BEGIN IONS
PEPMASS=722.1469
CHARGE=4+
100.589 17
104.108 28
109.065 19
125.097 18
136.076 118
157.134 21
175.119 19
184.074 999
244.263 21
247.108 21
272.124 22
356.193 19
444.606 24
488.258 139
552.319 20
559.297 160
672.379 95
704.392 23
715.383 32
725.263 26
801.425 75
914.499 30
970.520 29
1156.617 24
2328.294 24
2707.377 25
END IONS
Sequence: VGAGAPVYLAAVLEYLAAEILELAGNAAR
Conf.: probable, 90%
Mods: none; Molecular formula: C132H213N33O39; Calculated mass: 2884.5698 Da; Backbone bonds with an ion: 11 of 28; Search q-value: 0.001; Taxon: Neurospora crassa; Stretches of unproven order: V1-A5, P6-V7, L9-A11, V12-A18, E19-I20, G25-A28
Peaks accounted for: 136.076: immonium Y, 175.119: y1+, 272.124: internal AAE, 356.193: b5+, 488.258: y5+, 552.319: b7+, 559.297: y6+, 672.379: y7+, 715.383: b8+, 801.425: y8+, 914.499: y9+, 970.520: b11+, 1156.617: y11+

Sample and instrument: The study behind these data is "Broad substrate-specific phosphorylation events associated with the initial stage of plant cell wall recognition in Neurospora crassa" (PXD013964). Sample species: Neurospora crassa. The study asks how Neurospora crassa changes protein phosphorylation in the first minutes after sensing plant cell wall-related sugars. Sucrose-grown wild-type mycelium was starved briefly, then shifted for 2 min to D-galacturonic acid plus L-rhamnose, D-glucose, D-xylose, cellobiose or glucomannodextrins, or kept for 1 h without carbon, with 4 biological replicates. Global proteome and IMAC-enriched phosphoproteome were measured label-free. Sample details: strain: FGSC 2489; genotype: wild type; medium: Vogel's salts, pre-grown on 2% sucrose; treatment: D-xylose; dose: 2 mM; time: 2 minute. Protein digestion was performed with trypsin. Mass spectrometer used: Q Exactive.